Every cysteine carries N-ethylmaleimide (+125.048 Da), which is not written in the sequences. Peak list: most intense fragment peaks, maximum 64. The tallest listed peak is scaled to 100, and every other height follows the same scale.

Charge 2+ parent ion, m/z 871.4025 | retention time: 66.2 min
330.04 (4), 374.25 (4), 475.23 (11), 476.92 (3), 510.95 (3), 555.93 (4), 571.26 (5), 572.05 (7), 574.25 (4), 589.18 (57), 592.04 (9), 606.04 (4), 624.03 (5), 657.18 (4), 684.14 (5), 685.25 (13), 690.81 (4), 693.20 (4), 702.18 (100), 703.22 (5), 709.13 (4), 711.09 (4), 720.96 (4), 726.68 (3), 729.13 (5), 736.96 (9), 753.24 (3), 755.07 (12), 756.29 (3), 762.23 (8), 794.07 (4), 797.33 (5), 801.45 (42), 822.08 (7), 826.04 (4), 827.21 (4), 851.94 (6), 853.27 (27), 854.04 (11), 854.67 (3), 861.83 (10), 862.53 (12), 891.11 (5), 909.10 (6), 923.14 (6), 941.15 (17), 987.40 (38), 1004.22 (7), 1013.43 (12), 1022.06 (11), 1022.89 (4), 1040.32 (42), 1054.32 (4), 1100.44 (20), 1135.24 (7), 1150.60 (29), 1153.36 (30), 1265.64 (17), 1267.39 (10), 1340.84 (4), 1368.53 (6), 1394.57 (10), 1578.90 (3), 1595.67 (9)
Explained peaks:
374.25	y3 +NLK
475.23	y4 +T
589.18	y5 +N
702.18	y6 +L
801.45	y7 +V
987.40	y9 +DA
1150.60	y10 +Y
1265.64	y11 +D
1394.57	y12 +E
762.23	y13 2+ +E
476.92	b4
592.04	b5 +D
755.07	b6 +Y
941.15	b8 +DA
1040.32	b9 +V
1153.36	b10 +L
1267.39	b11 +N
1368.53	b12 +T
1595.67	b14 +NL
571.26	y5-H2O
685.25	y6-NH3
330.04	b3-H2O
574.25	b5-H2O
736.96	b6-H2O
923.14	b8-H2O
1135.24	b10-H2O
862.53	parent-H2O 2+
703.22	y6 M+1
Proposed peptides:
- MSEEDYDAVLNTNLK (99%)
Modified residues: none
Bond coverage: 11 of 14
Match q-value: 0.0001
Observed mass: 1740.790 Da
Order not shown by the fragments: M1-S2, D7-A8, N13-L14

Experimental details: Protease for the digest: trypsin. Instrument: Orbitrap Fusion Lumos, CID. The fragment scans are low resolution (about ±0.5 m/z).